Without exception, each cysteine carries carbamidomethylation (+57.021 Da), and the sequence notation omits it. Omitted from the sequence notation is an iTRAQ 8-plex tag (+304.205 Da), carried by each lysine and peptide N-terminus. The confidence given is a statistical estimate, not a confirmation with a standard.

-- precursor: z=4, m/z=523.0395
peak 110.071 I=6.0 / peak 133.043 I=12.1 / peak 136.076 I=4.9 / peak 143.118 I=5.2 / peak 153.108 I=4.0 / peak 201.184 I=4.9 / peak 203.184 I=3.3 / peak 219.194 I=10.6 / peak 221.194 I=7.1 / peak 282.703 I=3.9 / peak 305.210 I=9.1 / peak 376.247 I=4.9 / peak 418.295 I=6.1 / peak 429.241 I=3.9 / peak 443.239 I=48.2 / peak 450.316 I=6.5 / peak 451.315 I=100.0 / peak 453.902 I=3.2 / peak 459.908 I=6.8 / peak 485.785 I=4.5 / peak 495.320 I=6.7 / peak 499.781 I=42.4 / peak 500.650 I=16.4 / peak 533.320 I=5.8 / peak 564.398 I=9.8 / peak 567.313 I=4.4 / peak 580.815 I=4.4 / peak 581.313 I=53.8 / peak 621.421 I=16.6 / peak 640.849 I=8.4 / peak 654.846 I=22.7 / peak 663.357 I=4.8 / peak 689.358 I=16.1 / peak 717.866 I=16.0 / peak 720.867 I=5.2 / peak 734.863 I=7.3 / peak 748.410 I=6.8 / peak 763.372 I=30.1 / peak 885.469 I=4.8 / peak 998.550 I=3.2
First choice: LDSGAHIYFCGLK
Confidence: 99%
Formula: C81[13C]14H149N23[15N]2O25S; Theoretical neutral mass: 2088.1288 Da; Bonds covered: 10 of 12; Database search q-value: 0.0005; Source protein: ferredoxin--NADP(+) reductase (PHATRDRAFT_23717, B7GCT8); Taxon: Phaeodactylum tricornutum; Precursor neutral mass: 2088.129 Da
Fragment matches: Imm-H at 110.07; Imm-C(cam) at 133.04; Imm-Y at 136.08; y2++ at 282.70; intact tag at 305.21; b1 at 418.30; b6++ at 443.24; y1 at 451.32; b7++ at 499.78; b2 at 533.32; y2 at 564.40; b8++ at 581.31; y3 at 621.42; b9++ at 654.85; b10++ at 734.86; b5 at 748.41; b11++ at 763.37; b6 at 885.47; b7 at 998.55

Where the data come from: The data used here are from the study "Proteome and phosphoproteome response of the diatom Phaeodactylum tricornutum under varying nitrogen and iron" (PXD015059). The sample originates from Phaeodactylum tricornutum. Conditions of this sample: material: cells. The sample was digested using trypsin. The experiment used LTQ Orbitrap Velos as its mass spectrometer.